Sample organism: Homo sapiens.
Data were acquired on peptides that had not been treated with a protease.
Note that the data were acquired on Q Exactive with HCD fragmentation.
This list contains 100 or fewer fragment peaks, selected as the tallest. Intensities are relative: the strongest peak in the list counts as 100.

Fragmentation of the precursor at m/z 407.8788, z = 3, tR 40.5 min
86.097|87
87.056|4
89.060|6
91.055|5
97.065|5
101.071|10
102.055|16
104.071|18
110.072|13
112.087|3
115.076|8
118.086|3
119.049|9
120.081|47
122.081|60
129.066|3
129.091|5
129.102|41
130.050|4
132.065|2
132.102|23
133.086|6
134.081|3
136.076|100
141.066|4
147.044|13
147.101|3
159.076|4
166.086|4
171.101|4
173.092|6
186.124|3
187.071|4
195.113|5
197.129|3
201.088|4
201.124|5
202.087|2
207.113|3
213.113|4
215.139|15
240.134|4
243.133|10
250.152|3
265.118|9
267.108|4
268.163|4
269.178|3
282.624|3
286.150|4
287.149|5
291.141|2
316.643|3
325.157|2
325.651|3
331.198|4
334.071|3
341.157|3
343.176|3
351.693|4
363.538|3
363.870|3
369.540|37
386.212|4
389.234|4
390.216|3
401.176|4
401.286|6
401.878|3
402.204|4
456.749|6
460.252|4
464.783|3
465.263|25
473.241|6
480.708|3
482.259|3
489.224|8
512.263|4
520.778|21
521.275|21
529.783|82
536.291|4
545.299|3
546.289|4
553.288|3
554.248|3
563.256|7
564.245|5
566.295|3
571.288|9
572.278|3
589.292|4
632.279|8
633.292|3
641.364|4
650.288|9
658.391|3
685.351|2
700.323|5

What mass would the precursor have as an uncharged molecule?
Neutral mass: 1220.615 Da; formula: (m/z − 1.00728) × 3.

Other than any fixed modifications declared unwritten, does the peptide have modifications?
No, none to report.

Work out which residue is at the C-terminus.
Leucine or isoleucine (L/I).

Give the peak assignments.
y1 +L = 132.10; y3 +RI = 401.29; y5 +QE = 658.39; y7^2 +RD = 465.26; y8^2 +E = 529.78; b4 = 564.25; b4^2 = 282.62; b7^2 +QER = 489.22; y5-17 = 641.36; y7-17^2 = 456.75; y8-18^2 = 520.78; y8-17^2 = 521.28; b7-17^2 = 480.71; a2 = 265.12; precursor-18^3 = 401.88; precursor-17^3 = 402.20; int(ER) = 286.15; int(ERD) = 401.18; imm L/I = 86.10; imm Q = 101.07; imm E = 102.06; imm R-17 = 112.09; imm Y = 136.08

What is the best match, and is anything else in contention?
YERDQERIL
P(correct): 0.99

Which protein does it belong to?
Regulator of nonsense transcripts 3B (UPF3B, Q9BZI7), residues 352 to 360.